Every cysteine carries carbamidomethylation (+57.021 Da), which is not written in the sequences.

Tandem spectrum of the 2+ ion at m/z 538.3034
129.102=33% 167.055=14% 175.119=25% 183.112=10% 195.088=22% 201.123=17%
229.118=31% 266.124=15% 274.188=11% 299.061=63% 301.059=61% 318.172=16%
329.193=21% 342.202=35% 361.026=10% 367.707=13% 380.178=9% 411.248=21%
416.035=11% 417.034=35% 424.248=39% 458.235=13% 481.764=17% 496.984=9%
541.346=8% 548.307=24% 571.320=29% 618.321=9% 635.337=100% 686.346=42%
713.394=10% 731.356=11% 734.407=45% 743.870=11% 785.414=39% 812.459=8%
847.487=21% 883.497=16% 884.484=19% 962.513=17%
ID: LDLVSHHVR - confident
Mods: none; Molecular formula: C47H78N16O13; Cleavages seen: 8 of 8; Protein: Nucleobindin-2 (NUCB2, P80303); Location: 92-100; Neutral mass: 1074.592 Da; Order not shown by the fragments: none
Matched peaks:
129.102=33% [n/a] 167.055=14% [n/a] 175.119=25% [y1] 183.112=10% [n/a] 195.088=22% [n/a] 201.123=17% [a2]
229.118=31% [b2] 266.124=15% [n/a] 274.188=11% [y2] 299.061=63% [n/a] 301.059=61% [n/a] 318.172=16% [y5²⁺]
329.193=21% [n/a] 342.202=35% [b3] 361.026=10% [n/a] 367.707=13% [y6²⁺] 380.178=9% [n/a] 411.248=21% [y3]
416.035=11% [n/a] 417.034=35% [n/a] 424.248=39% [y7²⁺] 458.235=13% [n/a] 481.764=17% [y8²⁺] 496.984=9% [n/a]
541.346=8% [n/a] 548.307=24% [y4] 571.320=29% [n/a] 618.321=9% [n/a] 635.337=100% [y5] 686.346=42% [n/a]
713.394=10% [n/a] 731.356=11% [n/a] 734.407=45% [y6] 743.870=11% [n/a] 785.414=39% [n/a] 812.459=8% [n/a]
847.487=21% [y7] 883.497=16% [n/a] 884.484=19% [n/a] 962.513=17% [y8]

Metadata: Source species: Homo sapiens. Fragmentation | HCD.